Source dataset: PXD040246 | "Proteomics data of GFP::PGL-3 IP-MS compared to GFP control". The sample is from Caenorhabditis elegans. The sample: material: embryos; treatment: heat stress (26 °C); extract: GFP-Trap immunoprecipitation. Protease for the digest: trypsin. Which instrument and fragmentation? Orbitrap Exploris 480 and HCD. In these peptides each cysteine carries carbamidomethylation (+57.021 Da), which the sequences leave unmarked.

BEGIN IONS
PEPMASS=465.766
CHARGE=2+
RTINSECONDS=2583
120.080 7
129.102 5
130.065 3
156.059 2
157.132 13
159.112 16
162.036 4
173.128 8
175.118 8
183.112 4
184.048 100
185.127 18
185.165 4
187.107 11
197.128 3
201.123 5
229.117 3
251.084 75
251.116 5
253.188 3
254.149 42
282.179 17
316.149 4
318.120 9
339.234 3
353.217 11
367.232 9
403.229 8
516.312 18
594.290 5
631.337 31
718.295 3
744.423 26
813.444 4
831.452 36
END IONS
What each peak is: 175.12 y1 +R, 403.23 y3 +LD, 516.31 y4 +I, 631.34 y5 +D, 744.42 y6 +L, 831.45 y7 +S, 187.11 b2 +VS, 813.44 y7-H2O, 282.18 b3-H2O, 159.11 a2, 316.15 int. SLD
Proposed sequence: VSLDILDR
How sure: confident
Formula: C40H71N11O14 | Calculated mass: 929.5182 Da | Bond coverage: 6 of 7 | From protein: formate--tetrahydrofolate ligase (CELE_K07E3.4, Q21284) | Location: 56-63 | Organism: Caenorhabditis elegans | Measured neutral mass: 929.517 Da | Order not shown by the fragments: L6-D7